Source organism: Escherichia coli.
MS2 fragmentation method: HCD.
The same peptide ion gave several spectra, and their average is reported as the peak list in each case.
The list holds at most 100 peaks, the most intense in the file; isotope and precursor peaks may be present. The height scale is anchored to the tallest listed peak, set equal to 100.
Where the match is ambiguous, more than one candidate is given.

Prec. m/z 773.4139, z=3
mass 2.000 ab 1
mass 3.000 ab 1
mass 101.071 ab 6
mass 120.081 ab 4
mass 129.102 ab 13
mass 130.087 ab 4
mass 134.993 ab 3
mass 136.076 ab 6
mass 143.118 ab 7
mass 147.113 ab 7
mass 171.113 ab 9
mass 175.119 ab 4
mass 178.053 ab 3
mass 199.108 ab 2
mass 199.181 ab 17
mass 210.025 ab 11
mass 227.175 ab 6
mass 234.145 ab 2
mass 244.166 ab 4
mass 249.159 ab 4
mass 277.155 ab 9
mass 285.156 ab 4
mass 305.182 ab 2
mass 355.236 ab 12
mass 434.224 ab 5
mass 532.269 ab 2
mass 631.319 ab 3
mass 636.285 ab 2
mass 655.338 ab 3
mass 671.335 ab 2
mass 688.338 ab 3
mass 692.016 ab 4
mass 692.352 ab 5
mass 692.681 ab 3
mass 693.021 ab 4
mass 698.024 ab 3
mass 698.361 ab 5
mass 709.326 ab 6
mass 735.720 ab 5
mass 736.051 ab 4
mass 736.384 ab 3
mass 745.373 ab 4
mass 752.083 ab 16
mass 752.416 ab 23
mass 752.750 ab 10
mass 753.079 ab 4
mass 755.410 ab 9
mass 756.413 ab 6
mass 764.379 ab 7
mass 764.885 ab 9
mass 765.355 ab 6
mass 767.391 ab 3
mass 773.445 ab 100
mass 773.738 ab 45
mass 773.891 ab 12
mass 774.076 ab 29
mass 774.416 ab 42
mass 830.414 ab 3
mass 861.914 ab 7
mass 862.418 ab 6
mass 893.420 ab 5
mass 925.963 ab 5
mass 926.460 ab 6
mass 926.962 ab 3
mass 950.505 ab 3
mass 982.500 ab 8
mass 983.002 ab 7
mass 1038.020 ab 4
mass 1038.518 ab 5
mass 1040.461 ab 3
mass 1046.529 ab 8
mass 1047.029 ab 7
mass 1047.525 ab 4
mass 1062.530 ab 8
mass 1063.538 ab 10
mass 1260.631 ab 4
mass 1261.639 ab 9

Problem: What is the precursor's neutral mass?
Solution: The expression (m/z − 1.00728) × 3 evaluates to 2317.220 Da.

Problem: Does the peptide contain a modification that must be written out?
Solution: Yes. Present: oxidation on M12.

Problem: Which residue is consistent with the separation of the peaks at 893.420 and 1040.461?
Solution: For a gap of 147.041, the match is methionine (M) with oxidation, with residue mass 147.035.

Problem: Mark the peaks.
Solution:
- 147.113: y1
- 234.145: y2
- 305.182: y3
- 434.224: y4
- 636.285: y6
- 893.420: y8
- 1040.461: y9
- 861.914: y15(2+)
- 925.963: y16(2+)
- 982.500: y17(2+)
- 655.338: y17(3+)
- 1046.529: y18(2+)
- 698.024: y18(3+)
- 735.720: y19(3+)
- 227.175: b2
- 355.236: b3
- 129.102: y1-H2O
- 130.087: y1-NH3
- 950.505: y17-CH4SO(2+)
- 1038.020: y18-NH3(2+)
- 199.181: a2
- 752.083: prec-CH4SO(3+)
- 101.071: Imm-Q
- 698.361: y18(3+) iso1
- 736.051: y19(3+) iso1
- 736.384: y19(3+) iso2
- 752.416: prec-CH4SO(3+) iso1
- 752.750: prec-CH4SO(3+) iso2
- 753.079: prec-CH4SO(3+) iso3
- 862.418: y15(2+) iso1
- 926.460: y16(2+) iso1
- 926.962: y16(2+) iso2
- 983.002: y17(2+) iso1
- 1038.518: y18-NH3(2+) iso1
- 1047.029: y18(2+) iso1
- 1047.525: y18(2+) iso2

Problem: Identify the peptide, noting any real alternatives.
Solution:
* IIQLKLEQQALM(+15.99)KESDEASK (99%)